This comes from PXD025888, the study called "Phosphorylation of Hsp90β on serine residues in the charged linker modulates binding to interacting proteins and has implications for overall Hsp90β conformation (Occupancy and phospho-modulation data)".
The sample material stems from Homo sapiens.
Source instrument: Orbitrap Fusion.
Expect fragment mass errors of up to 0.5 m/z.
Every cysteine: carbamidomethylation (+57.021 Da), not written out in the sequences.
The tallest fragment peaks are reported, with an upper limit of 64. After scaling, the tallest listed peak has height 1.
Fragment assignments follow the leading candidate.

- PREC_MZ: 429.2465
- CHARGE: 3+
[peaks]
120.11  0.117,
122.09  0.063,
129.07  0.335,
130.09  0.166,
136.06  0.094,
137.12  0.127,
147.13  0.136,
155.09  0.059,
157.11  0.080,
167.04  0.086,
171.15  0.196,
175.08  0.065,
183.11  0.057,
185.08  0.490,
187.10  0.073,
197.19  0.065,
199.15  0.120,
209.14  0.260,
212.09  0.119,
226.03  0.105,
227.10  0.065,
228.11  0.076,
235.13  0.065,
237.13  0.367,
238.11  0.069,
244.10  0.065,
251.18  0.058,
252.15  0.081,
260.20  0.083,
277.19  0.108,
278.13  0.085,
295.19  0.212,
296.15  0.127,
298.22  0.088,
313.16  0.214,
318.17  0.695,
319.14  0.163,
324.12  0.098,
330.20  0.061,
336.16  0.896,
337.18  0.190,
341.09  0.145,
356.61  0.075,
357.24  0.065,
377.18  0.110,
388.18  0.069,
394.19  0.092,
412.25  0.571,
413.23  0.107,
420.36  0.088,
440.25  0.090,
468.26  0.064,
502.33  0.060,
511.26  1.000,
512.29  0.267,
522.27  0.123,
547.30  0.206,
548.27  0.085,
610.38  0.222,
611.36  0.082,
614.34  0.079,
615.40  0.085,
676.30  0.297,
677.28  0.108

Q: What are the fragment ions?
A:
157.11  y2++
185.08  y1
209.14  a2
237.13  b2
295.19  y2-H2O
313.16  y2
318.17  b3-H2O
336.16  b3
388.18  b7++
394.19  y3-H2O
412.25  y3
413.23  y3 M+1
511.26  y4
512.29  y4 M+1
547.30  b5
548.27  b5 M+1
610.38  y5
611.36  y5 M+1
676.30  b6
677.28  b6 M+1

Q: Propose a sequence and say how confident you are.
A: HVVPNEVVVQR(+10), 0.99